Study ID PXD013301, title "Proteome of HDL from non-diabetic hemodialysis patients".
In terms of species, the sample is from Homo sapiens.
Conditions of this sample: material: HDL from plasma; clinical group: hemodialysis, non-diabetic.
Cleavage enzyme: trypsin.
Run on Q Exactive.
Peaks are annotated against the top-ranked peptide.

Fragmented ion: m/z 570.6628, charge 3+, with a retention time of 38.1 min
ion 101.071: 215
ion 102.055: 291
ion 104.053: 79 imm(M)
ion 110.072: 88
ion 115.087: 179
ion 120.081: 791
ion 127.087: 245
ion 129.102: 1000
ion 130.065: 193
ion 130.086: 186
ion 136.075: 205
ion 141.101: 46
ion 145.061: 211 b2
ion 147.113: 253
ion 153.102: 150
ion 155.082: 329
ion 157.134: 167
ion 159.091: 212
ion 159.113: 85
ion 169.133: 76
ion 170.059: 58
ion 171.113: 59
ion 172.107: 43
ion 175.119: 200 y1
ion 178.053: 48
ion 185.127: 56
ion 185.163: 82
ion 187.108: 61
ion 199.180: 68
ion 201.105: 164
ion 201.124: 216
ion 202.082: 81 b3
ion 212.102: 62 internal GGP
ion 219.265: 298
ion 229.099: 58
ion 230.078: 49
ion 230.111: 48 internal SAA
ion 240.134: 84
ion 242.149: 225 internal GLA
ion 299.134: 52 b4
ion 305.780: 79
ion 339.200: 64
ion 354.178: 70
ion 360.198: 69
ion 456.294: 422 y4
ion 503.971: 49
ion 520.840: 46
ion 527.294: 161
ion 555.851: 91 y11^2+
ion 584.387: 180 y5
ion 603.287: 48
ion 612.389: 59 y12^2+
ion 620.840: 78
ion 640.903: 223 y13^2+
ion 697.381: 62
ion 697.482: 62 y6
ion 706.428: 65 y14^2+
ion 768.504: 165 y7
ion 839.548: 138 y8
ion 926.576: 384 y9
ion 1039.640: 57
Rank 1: SGGPMGLAISAALKPALR
P(correct): 0.99
Modified residues: none
Precursor mass error: +0.4 ppm
Backbone bonds with an ion: 13 of 17
Protein match: Apolipoprotein F (APOF, Q13790)
Protein's organism: Homo sapiens
Measured neutral mass: 1708.967 Da
Cleavage: one end was not made by the enzyme